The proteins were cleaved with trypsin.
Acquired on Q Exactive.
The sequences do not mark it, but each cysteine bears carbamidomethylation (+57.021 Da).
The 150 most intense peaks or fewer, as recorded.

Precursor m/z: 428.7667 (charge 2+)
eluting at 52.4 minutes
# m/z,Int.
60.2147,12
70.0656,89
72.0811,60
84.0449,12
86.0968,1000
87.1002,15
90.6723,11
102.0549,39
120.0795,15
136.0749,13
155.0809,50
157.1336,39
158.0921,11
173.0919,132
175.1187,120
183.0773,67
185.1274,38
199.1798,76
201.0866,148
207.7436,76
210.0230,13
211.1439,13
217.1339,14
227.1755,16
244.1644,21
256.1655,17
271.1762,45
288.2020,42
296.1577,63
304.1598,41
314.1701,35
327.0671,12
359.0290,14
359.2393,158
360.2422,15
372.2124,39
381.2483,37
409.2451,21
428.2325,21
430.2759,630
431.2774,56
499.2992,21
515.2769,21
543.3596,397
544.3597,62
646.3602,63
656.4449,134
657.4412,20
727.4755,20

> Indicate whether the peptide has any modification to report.
None.

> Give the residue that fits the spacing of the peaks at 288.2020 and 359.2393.
The peaks are 71.0373 apart, matching alanine (A) with residue mass 71.0371.

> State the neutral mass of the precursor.
855.519 Da, the result of (m/z minus 1.00728) times 2.

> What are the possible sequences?
EALLAALR, probability 0.99

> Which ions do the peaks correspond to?
86.0968  immonium L/I
543.3596  y5
359.2393  y3
201.0866  b2
656.4449  y6
173.0919  a2
175.1187  y1
199.1798  int. LL-CO
183.0773  b2-H2O
296.1577  b3-H2O
544.3597  y5 13C
271.1762  y2-NH3
288.2020  y2
102.0549  a1
157.1336  int. AL-CO
185.1274  int. AL
314.1701  b3
409.2451  b4-H2O
727.4755  y7
256.1655  int. LAA
227.1755  int. LL
360.2422  y3 13C
87.1002  immonium L/I 13C
84.0449  immonium E-H2O
158.0921  y1-NH3